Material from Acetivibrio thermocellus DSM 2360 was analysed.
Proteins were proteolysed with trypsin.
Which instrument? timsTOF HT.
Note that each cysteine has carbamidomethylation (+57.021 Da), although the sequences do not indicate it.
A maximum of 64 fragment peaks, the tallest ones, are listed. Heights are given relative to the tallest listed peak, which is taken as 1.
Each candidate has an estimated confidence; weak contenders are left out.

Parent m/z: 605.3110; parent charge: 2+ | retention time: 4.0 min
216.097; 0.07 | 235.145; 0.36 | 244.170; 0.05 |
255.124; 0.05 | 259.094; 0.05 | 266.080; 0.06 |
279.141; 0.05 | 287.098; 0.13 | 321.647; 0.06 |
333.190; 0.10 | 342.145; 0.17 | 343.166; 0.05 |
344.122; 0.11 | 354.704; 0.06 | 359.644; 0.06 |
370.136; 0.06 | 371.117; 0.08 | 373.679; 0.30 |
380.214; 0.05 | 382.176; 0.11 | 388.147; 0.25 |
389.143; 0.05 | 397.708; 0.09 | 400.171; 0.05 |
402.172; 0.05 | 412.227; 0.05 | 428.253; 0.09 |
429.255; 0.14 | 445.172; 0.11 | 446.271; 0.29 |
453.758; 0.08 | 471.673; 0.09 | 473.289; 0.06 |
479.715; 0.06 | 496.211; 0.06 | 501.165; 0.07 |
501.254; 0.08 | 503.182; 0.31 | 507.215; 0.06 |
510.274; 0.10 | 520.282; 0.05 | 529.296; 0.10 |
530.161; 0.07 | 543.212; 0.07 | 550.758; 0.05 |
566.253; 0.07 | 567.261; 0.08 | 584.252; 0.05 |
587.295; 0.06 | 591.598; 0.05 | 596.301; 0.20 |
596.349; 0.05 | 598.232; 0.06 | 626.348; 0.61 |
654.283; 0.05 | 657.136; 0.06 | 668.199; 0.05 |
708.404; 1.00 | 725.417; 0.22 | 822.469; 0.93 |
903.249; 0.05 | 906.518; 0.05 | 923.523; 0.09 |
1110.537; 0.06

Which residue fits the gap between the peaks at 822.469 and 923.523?
Gap 101.054: threonine (T), residue mass 101.048.

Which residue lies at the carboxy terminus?
Lysine (K)

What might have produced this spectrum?
DGNTPVPTPSPK
Certainty: confident

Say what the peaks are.
244.17 y2 | 428.25 y4 | 529.30 y5 | 626.35 y6 | 725.42 y7 | 822.47 y8 | 923.52 y9 | 287.10 b3 | 388.15 b4 | 708.40 y7-NH3 | 354.70 y7-NH3^2 | 453.76 y9-NH3^2 | 510.27 y10-H2O^2 | 370.14 b4-H2O | 371.12 b4-NH3 | 566.25 b6-H2O | 596.30 precursor-H2O^2 | 216.10 internal NT

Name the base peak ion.
What appears at m/z 708.404 is y7-NH3, namely the last 7 residues (VPTPSPK), charge 1+ after loss of ammonia.

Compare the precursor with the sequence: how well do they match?
The m/z should be 605.3091 in theory, so the error is +3.1 ppm.